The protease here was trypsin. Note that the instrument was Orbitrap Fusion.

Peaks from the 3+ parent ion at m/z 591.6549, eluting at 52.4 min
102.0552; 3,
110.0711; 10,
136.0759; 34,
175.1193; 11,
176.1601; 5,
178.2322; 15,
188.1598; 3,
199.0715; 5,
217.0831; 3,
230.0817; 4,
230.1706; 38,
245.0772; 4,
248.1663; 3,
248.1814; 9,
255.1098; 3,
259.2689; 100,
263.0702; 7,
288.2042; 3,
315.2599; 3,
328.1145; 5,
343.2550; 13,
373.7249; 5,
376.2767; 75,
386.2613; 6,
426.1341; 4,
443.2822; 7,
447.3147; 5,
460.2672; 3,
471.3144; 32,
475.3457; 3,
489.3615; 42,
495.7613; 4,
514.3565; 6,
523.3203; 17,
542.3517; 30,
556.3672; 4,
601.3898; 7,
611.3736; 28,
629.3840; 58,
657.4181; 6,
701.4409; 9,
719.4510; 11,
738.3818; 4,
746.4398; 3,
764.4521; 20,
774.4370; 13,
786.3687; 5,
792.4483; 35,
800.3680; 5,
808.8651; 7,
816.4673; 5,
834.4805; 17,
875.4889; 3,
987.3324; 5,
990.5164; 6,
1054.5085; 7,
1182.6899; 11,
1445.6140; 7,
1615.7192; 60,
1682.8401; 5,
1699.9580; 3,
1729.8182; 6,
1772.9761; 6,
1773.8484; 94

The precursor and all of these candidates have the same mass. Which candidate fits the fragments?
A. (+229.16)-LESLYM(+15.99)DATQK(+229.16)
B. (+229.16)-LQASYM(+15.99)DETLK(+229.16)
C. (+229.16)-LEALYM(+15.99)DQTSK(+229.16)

It is B, (+229.16)-LQASYM(+15.99)DETLK(+229.16). Series b and y, matched ions: 2 for A, 10 for B and 2 for C.

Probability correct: 99%
Peaks accounted for: immonium E = 102.0552; immonium Y = 136.0759; DE-28 internal = 217.0831; cleaved tag = 230.1706; DE internal = 245.0772; M(+15.99)D internal = 263.0702; a1 = 315.2599; b1 = 343.2550; y1 = 376.2767; YM(+15.99)D internal = 426.1341; b2 = 471.3144; y2 = 489.3615; a3 = 514.3565; b3 = 542.3517; a4 = 601.3898; b4-18 = 611.3736; b4 = 629.3840; y4-18 = 701.4409; y4 = 719.4510; a5 = 764.4521; b5-18 = 774.4370; b5 = 792.4483; y5-18 = 816.4673; y5 = 834.4805; b6-64 = 875.4889; b7-64 = 990.5164; b7 = 1054.5085